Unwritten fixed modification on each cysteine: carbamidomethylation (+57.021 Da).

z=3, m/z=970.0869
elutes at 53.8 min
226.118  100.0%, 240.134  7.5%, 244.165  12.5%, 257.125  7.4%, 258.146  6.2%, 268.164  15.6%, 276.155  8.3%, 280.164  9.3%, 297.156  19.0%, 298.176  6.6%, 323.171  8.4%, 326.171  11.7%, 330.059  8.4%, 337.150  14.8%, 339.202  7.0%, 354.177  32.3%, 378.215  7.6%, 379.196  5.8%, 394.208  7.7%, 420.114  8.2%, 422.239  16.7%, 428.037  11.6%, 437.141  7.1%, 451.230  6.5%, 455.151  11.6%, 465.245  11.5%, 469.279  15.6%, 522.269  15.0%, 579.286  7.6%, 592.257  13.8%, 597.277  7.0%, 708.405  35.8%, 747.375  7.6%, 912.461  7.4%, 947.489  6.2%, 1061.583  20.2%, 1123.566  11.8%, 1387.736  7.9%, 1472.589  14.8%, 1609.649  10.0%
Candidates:
  DGQGNVLSGDAWVHNSENCYINSDEK 60%
Precursor neutral mass: 2907.239 Da
Identified fragments:
y2-H2O 258.146
y2 276.155
b5-NH3 455.151
y5 592.257
y12 1472.589
y13 1609.649

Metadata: Runs appear to be phosphoproteomic analyses (HAMMOC phosphopeptide enrichment) of Klebsiella pneumoniae and a magA-related sample. Proteins were digested with trypsin.